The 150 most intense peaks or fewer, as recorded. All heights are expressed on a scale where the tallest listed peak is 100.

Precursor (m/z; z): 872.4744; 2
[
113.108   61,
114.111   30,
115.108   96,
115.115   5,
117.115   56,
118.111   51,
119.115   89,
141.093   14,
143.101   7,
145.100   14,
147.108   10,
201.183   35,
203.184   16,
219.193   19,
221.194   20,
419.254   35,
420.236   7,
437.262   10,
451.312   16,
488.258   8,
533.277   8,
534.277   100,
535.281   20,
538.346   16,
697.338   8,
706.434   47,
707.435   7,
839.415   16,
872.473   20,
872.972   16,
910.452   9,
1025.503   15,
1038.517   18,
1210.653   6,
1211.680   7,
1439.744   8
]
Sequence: [+304.2054]-NN[+0.9840]YAAAQPASK[+304.2054] (confidence 70%); [+304.2054]-N[+0.9840]NYAAAQPASK[+304.2054] (confidence 30%)
Neutral mass: 1742.934 Da
Assignments (best match): 534.277 (b(2)), 115.108 (reporter ion), 119.115 (reporter ion), 113.108 (reporter ion), 117.115 (reporter ion), 118.111 (reporter ion), 706.434 (y(4)), 419.254 (b(1)), 114.111 (reporter ion), 535.281 (b(2) 13C), 872.473 (parent^2), 1038.517 (b(7)), 872.972 (parent^2 13C), 839.415 (b(5)), 538.346 (y(2)), 451.312 (y(1)), 910.452 (b(6)), 697.338 (b(3)), 707.435 (y(4) 13C), 1210.653 (y(9)), 115.115 (reporter ion)

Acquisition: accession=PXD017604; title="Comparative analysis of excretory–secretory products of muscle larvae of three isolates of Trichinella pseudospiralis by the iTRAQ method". The sample analysed here came from Trichinella pseudospiralis. ES proteins digested enzymatically, labelled with iTRAQ (113/117 USA, 114/118 AUS, 115/119 RUS), pooled and fractionated; LC-MS/MS on Q Exactive. Sample conditions: material: excretory-secretory products of muscle larvae; time: muscle larva stage; isolates mixed: USA, Australia, Russia (2 channels each). The proteins had been digested by trypsin. Instrument = Q Exactive.